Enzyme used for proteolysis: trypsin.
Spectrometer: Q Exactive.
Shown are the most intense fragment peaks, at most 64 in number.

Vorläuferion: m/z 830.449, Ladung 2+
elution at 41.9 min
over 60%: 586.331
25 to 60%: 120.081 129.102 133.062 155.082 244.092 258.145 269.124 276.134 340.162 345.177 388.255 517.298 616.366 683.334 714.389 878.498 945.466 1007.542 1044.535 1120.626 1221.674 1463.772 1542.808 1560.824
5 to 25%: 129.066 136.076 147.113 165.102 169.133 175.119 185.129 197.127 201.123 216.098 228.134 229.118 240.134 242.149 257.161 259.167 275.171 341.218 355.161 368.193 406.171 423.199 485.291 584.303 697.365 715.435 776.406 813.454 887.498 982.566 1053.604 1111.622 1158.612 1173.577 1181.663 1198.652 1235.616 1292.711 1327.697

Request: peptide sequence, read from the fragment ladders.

The precursor ion at m/z 830.449 carries charge 2+, so its neutral mass is 1658.883 Da.

y series, C-terminal residue first, counted from water plus a proton (19.018):
y1 147.113: +128.095 = K
y2 275.171: +128.058 = Q
y3 388.255: +113.084 = L/I
y4 517.298: +129.043 = E
y5 616.366: +99.068 = V
y6 715.435: +99.069 = V
y7 878.498: +163.063 = Y
y8 1007.542: +129.044 = E
y9 1120.626: +113.084 = L/I
y10 1221.674: +101.048 = T
y11 1292.711: +71.037 = A
y13 1463.772: +171.061 = a mass that would fit G + N
y14 1560.824: +97.052 = P
Delta mass, final y ion to intact peptide (MH+): 99.07 = V

The b ladder begins at 1.007 (a proton) and is read from the N-terminus:
b2 197.127: +196.120 = a mass that would fit P + V
b4 368.193: +171.066 = a mass that would fit G + N
b(n) 945.466: +577.273 = an unread stretch
b(n) 1044.535: +99.069 = V

Together the steps give VP{171.066}ATLEYVVELQK, with each open stretch written as its mass. L stands for leucine or isoleucine, which have the same mass.

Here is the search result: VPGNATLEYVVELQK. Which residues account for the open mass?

GN accounts for the 171.066 gap (calc. 171.064).
Peptide mass: 1658.888 Da (calculated).

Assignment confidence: 0.99
Matched peaks: 129.102 y1-H2O; 136.076 immonium Y; 147.113 y1; 169.133 a2; 197.127 b2; 257.161 y2-H2O; 258.145 y2-NH3; 269.124 internal-PGN; 275.171 y2; 340.162 internal-PGNA; 368.193 b4; 388.255 y3; 517.298 y4; 616.366 y5; 715.435 y6; 878.498 y7; 945.466 b9; 1007.542 y8; 1044.535 b10; 1120.626 y9; 1221.674 y10; 1292.711 y11; 1463.772 y13; 1542.808 y14-H2O; 1560.824 y14